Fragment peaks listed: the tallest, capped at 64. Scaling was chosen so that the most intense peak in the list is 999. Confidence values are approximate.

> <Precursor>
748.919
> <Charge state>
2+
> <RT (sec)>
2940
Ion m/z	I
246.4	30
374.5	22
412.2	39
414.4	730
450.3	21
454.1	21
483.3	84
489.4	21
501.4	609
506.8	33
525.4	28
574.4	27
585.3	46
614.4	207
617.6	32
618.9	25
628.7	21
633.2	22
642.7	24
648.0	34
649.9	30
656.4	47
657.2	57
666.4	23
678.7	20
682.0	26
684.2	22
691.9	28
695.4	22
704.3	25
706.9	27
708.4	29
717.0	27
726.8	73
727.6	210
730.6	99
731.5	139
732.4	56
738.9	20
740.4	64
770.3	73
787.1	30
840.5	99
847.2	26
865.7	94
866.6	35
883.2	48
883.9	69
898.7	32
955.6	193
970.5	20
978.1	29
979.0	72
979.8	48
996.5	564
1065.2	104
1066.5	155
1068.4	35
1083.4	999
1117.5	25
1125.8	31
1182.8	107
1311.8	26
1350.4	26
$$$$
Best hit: NAEGGLDILISPAVK [99%]
Elemental formula: C66H113N17O22
Bond coverage: 11 of 14
Residues whose order the peaks leave open: G5-L6, P12-A13, V14-K15
Annotation:
246.4 y2
412.2 b5-17
414.4 y4
483.3 y5-18
501.4 y5
525.4 b6-17
614.4 y6
656.4 y13^2+
657.2 b7
691.9 y14^2+
727.6 y7
770.3 b8
840.5 y8
955.6 y9
996.5 b10
1066.5 b11-17
1083.4 b11
1125.8 y11
1182.8 y12
1311.8 y13

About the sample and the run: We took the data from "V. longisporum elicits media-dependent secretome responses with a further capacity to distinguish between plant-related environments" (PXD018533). Derived from Verticillium longisporum. Protein digestion was performed with trypsin. The instrument was LTQ Orbitrap Velos, and the fragmentation method was CID. Expect fragment mass errors of up to 0.5 m/z.